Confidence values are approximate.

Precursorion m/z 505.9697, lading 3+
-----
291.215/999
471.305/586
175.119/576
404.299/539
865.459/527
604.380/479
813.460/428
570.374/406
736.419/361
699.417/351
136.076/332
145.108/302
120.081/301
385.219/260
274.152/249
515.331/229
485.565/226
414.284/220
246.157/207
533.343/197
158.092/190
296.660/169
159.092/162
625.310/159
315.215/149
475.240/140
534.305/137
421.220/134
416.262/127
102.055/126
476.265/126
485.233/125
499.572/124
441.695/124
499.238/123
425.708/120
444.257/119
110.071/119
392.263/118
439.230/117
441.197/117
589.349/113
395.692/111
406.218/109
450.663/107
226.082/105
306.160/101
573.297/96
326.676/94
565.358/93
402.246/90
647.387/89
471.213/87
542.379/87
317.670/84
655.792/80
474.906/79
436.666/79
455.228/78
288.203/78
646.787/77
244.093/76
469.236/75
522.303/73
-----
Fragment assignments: y(1) at 291.215, y(2) at 404.299, y(3) at 533.343, y(4) at 604.380, b(2) at 315.215, b(3) at 414.284, b(4) at 471.305, b(5) at 570.374, b(6) at 699.417, b(7) at 813.460, y(3)-H2O at 515.331, a(5) at 542.379, E immonium at 102.055, whole tag at 145.108
Assignment: [+144.1021]-GIVGVENVAELK[+144.1021] (0.99)
Modifications: an iTRAQ 4-plex tag on the N-terminus and an iTRAQ 4-plex tag on K12 | Molecular formula: C62[13C]6H118N16[15N]2O20 | Theoretical neutral mass: 1514.8912 Da | Share of listed intensity explained: 40% | Backbone bonds with an ion: 10 of 11 | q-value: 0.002 | Species: Mus musculus | Residues whose order the peaks leave open: G1-I2

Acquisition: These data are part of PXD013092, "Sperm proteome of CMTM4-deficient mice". The specimen is from Mus musculus. Sample details: material: sperm; itraq mix: Cmtm4 knockout and wild type. Digestion enzyme: trypsin. Data acquired on Q Exactive.